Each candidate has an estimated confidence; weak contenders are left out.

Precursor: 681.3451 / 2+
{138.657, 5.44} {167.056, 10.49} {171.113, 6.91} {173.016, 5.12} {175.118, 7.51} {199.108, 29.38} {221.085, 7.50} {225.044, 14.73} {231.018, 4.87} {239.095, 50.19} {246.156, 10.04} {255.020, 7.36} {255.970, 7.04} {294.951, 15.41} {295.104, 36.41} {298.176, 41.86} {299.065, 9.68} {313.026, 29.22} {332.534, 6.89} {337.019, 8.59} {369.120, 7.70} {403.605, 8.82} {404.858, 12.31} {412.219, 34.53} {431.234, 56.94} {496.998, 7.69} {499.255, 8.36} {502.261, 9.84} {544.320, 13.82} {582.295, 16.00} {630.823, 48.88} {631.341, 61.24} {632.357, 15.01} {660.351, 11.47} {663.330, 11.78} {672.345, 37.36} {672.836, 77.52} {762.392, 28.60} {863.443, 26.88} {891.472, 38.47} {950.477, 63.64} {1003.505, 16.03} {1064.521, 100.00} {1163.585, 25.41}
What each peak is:
m/z 175.118: y1+
m/z 246.156: y2+
m/z 431.234: y4+
m/z 544.320: y5+
m/z 762.392: y7+
m/z 863.443: y8+
m/z 950.477: y9+
m/z 1064.521: y10+
m/z 1163.585: y11+
m/z 582.295: y11++
m/z 630.823: y12++
m/z 199.108: b2+
m/z 298.176: b3+
m/z 412.219: b4+
m/z 499.255: b5+
m/z 171.113: a2+
m/z 672.345: prec-H2O++
m/z 672.836: prec-NH3++
Interpretation: TPVNSTMSIGQAR (confident, 99%)
PTMs: none; Chemical formula: C55H96N18O20S; Theoretical neutral mass: 1360.6769 Da; Precursor mass error: -0.9 ppm; Source protein: Guanine nucleotide-binding protein G(I)/G(S)/G(O) subunit gamma-3 (GNG3, P63215); Location: 5-17; Order not shown by the fragments: M7-S8, G10-Q11

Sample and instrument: Organism of origin: Homo sapiens. Fragmentation was carried out by HCD.